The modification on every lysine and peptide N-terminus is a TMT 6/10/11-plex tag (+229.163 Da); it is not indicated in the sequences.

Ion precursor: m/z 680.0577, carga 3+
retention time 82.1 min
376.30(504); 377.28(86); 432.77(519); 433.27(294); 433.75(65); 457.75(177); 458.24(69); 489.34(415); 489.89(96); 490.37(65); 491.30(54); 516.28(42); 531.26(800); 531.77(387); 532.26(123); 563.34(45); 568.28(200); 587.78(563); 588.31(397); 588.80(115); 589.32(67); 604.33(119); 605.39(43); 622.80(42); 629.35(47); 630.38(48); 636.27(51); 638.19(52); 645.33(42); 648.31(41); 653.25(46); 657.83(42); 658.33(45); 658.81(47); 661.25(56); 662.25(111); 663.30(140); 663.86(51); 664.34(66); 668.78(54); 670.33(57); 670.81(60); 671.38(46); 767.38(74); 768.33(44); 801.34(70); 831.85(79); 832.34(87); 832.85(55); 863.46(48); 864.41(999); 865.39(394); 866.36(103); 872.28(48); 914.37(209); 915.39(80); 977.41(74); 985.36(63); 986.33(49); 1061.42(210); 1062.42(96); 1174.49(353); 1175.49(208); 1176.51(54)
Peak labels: y1 = 376.30 | y3 = 604.33 | y4 = 767.38 | y5 = 864.41 | y5++ = 432.77 | y6 = 977.41 | b5 = 801.34 | b6 = 914.37 | b6++ = 457.75 | b7 = 1061.42 | b7++ = 531.26 | b8 = 1174.49 | b8++ = 587.78 | b9++ = 636.27 | y2 or y6++ = 489.34 | y1 isotope = 377.28 | y3 isotope = 605.39 | y4 isotope = 768.33 | y5 isotope = 865.39 | b6 isotope = 915.39 | b7 isotope = 1062.42 | b8 isotope = 1175.49
Likeliest peptide: EELEALFLPYDLK
Reliability: fairly high
Runners-up: -
Calculated mass: 2037.1440 Da
Precursor mass error: +3.6 ppm
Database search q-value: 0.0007
Source protein: RNA cytidine acetyltransferase (NAT10, Q9H0A0)
Position in protein: 811-823
Measured neutral mass: 2037.151 Da
Order taken from the database: E1-A5, D11-L12

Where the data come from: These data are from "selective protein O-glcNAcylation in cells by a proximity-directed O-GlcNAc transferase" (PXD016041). Material from Homo sapiens was analysed. TMT-labelled desalted peptides; nanoAcquity C18 trap and BEH C18 column, 120 min acetonitrile gradient; Orbitrap Fusion, HCD top-20 with oxonium-ion-triggered EThcD. Proteolysis was carried out with trypsin. Precursors were fragmented using CID; instrument: LTQ Orbitrap. Fragment tolerance: 0.5 m/z.